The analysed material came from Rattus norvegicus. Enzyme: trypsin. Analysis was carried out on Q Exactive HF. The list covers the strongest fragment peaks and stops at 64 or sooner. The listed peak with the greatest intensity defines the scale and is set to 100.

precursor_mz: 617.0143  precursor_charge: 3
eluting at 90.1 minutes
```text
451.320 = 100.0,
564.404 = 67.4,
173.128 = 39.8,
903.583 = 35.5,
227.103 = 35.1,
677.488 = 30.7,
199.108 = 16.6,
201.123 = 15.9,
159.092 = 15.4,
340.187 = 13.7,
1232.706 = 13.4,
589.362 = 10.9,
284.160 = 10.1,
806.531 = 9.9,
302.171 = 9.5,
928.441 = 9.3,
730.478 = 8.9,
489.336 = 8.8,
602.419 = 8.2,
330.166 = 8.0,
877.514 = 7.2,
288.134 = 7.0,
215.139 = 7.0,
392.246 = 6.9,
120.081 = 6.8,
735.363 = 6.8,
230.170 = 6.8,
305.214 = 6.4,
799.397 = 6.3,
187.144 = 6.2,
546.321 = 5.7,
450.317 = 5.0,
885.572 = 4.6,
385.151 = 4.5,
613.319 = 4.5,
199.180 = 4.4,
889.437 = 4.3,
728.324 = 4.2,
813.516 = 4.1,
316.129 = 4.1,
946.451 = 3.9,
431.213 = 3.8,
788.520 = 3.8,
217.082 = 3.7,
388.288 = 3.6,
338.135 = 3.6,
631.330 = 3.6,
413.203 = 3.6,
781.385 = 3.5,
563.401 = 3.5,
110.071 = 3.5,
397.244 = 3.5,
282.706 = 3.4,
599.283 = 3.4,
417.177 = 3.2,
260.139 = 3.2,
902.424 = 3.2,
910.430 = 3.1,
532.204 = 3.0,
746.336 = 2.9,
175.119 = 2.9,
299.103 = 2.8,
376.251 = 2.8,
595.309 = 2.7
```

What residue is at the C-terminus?
Lysine, K.

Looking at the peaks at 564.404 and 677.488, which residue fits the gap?
Observed difference: 113.084. Matching residue: leucine or isoleucine (L/I). Residue mass: 113.084.

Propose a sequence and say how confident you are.
SLTLDTWEPELLK(+304.21)
Confidence: 99%

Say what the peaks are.
159.092 = immonium W | 173.128 = a2 | 187.144 = internal LT-CO | 199.108 = internal EP-CO | 201.123 = b2 | 215.139 = internal LT | 217.082 = internal DT | 227.103 = internal EP | 260.139 = internal TW-CO | 282.706 = y2++ | 284.160 = b3-H2O | 288.134 = internal TW | 302.171 = b3 | 305.214 = whole tag | 316.129 = internal WE | 330.166 = internal TLD | 340.187 = internal PEL | 397.244 = b4-H2O | 417.177 = internal TWE | 431.213 = internal TLDT | 451.320 = y1 | 532.204 = internal DTWE | 564.404 = y2 | 613.319 = b6-H2O | 631.330 = b6 | 677.488 = y3 | 788.520 = y4-H2O | 799.397 = b7-H2O | 806.531 = y4 | 885.572 = y5-H2O | 903.583 = y5 | 928.441 = b8-H2O | 946.451 = b8

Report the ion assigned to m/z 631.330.
That peak, m/z 631.330, is b6: the first 6 residues (SLTLDT), charge 1+.

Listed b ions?
b2, b3, b6 and b8.

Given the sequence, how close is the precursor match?
Theoretical m/z = 617.0141, thus error = +0.3 ppm.

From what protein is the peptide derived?
Arf-GAP with coiled-coil, ANK repeat and PH domain-containing protein 2 (Acap2, Q5FVC7), residues 453 to 465.